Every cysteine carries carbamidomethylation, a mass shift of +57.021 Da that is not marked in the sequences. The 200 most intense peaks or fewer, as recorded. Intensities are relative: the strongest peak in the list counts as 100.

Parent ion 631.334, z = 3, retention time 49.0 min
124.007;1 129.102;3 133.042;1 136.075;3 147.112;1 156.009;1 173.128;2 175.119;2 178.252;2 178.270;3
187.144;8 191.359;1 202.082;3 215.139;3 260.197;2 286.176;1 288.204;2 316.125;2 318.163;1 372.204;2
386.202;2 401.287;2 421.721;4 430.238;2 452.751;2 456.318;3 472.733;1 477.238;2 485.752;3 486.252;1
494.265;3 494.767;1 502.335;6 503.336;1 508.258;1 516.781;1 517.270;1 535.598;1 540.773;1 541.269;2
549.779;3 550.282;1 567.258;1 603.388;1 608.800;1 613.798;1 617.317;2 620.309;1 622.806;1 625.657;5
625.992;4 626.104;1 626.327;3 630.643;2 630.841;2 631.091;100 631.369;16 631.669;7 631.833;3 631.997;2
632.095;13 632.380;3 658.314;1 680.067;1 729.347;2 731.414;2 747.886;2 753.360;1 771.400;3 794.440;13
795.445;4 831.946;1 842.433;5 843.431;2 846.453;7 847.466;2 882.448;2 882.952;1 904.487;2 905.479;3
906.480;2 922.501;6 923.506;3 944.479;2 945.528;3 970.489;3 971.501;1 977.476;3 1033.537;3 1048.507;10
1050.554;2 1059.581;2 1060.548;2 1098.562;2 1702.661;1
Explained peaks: 175.119 (y1 +R); 288.204 (y2 +L); 401.287 (y3 +I); 502.335 (y4 +T); 794.440 (y6 +YE); 922.501 (y7 +Q); 1050.554 (y8 +Q); 882.448 (y14²⁺); 658.314 (b5); 771.400 (b6 +L); 386.202 (b6²⁺); 842.433 (b7 +A); 421.721 (b7²⁺); 970.489 (b8 +Q); 485.752 (b8²⁺); 1098.562 (b9 +Q); 549.779 (b9²⁺); 904.487 (y7-H2O); 905.479 (y7-NH3); 452.751 (y7-H2O²⁺); 1033.537 (y8-NH3); 516.781 (y8-H2O²⁺); 517.270 (y8-NH3²⁺); 477.238 (b8-NH3²⁺); 540.773 (b9-H2O²⁺); 541.269 (b9-NH3²⁺); 622.806 (b10-NH3²⁺); 625.657 (p-NH3³⁺); 187.144 (int TI-CO); 215.139 (int TI); 136.075 (immonium Y); 486.252 (b8²⁺ iso1); 503.336 (y4 iso1); 550.282 (b9²⁺ iso1); 625.992 (p-NH3³⁺ iso1); 626.327 (p-NH3³⁺ iso2); 795.445 (y6 iso1); 843.431 (b7 iso1); 882.952 (y14²⁺ iso1); 906.480 (y7-NH3 iso1); 923.506 (y7 iso1); 971.501 (b8 iso1)
Plausible peptides:
1) KDREELAQQYETILR | 99%
Cleavages seen: 10 of 14 | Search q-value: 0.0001 | From protein: Synaptic vesicle glycoprotein 2A (Sv2a, Q9JIS5) | Organism: Mus musculus | Order taken from the database: D2-E5, Y10-E11

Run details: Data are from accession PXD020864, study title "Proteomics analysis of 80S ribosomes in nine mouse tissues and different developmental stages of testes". This sample is of Mus musculus origin. Conditions of this sample: material: brain; time: adult; extract: 80S ribosome (monosome) proteins. The peptides result from digestion with trypsin. Fragment spectra were generated by HCD and measured on Orbitrap Fusion Lumos.